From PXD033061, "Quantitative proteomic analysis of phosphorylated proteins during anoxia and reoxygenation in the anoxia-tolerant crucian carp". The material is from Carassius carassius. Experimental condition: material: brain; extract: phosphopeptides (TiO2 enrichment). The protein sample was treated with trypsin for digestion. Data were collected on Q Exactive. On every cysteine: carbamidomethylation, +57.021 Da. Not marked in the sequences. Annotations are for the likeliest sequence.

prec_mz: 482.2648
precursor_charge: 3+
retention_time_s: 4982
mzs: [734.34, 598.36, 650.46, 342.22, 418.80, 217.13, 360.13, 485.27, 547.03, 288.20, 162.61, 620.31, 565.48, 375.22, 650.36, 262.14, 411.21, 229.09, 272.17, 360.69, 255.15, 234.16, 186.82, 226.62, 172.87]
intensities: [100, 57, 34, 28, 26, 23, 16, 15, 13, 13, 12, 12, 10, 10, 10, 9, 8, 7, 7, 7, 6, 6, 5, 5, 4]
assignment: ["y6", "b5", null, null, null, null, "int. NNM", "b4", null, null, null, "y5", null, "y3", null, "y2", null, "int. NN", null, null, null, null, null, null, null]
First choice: DKIQLINNMLDK
Confidence in the match: high, 99%
Close rivals: none in contention
PTMs: none; Monoisotopic mass: 1443.7755 Da; Explained intensity: 51%; Measured neutral mass: 1443.773 Da